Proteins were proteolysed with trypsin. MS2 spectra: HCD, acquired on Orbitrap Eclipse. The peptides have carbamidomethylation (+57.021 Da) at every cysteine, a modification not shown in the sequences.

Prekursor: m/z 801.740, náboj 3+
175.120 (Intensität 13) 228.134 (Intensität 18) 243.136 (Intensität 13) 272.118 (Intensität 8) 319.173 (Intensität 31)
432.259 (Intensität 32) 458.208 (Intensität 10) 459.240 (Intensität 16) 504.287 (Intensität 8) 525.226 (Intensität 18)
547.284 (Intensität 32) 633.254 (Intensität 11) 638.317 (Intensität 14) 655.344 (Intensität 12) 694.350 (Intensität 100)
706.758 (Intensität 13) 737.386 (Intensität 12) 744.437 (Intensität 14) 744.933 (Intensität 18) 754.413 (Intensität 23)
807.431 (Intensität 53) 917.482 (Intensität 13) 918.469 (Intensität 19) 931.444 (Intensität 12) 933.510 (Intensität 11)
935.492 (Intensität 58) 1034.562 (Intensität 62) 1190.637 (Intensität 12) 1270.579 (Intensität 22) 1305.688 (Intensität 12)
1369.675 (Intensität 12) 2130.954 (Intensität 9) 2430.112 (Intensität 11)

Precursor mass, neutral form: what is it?
Take the m/z, subtract 1.00728, multiply what remains by 3, and you get 2402.198 Da.

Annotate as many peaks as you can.
175.120 y1, 319.173 y3, 432.259 y4, 547.284 y5, 694.350 y6, 807.431 y7, 935.492 y8, 1034.562 y9, 1190.637 y11, 1305.688 y12, 655.344 b6, 754.413 b7, 1270.579 b13, 1369.675 b14, 917.482 y8-H2O, 918.469 y8-NH3, 459.240 y8-H2O^2+, 525.226 b5-NH3, 638.317 b6-NH3, 737.386 b7-NH3, 228.134 int VQ

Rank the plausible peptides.
QDGQLLVAGSEDGVVQLFDISGR
Estimated probability: 99%

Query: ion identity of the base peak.
The m/z 694.350 peak is y6, meaning the last 6 residues (FDISGR), charge 1+.

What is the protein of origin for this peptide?
Transcription factor BTF3 (I79_016847, G3I0G1), residues 273 to 295 (other genes whose proteins hold it: 1).

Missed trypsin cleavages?
Zero missed sites.

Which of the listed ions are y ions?
y1, y3, y4, y5, y6, y7, y8, y9, y11 and y12.